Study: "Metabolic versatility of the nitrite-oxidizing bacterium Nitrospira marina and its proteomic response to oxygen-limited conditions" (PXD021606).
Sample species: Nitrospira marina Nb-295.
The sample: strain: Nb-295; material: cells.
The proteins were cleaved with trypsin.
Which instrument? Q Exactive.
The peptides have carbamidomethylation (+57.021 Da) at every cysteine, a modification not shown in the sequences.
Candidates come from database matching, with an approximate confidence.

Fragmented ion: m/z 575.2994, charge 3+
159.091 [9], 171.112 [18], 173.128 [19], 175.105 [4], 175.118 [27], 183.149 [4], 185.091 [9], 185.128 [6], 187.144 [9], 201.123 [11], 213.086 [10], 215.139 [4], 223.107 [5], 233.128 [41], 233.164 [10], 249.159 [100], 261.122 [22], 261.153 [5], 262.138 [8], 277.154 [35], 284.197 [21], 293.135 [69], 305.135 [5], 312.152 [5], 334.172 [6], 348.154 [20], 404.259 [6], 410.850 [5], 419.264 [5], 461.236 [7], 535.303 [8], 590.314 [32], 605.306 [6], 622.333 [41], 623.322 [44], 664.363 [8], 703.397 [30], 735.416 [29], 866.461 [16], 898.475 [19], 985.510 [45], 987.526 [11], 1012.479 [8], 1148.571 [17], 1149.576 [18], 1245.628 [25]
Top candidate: YLTTPYSYLSMTKR
Reliability: almost certain, 99%
Formula: C79H122N18O23S
Monoisotopic mass: 1722.8651 Da
Mass error: +6.5 ppm
Backbone bonds with an ion: 10 of 13
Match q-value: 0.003
Protein match: Chlorite dismutase (cld2, A0A0K2GDB5)
Measured neutral mass: 1722.876 Da
Residues the ladder does not order: Y1-L2, T12-K13
Fragment annotation: int. LS-CO at 173.128 | y1 at 175.118 | int. LT-CO at 187.144 | int. LS at 201.123 | int. LT at 215.139 | int. PY-CO at 233.128 | a2 at 249.159 | int. PY at 261.122 | b2 at 277.154 | int. PYS at 348.154 | y3 at 404.259 | b4-H2O at 461.236 | y4 at 535.303 | y5-NH3 at 605.306 | y5 at 622.333 | y10²⁺ at 623.322 | y6 at 735.416 | y7 at 898.475 | y8 at 985.510 | y9 at 1148.571 | y9 M+1 at 1149.576 | y10 at 1245.628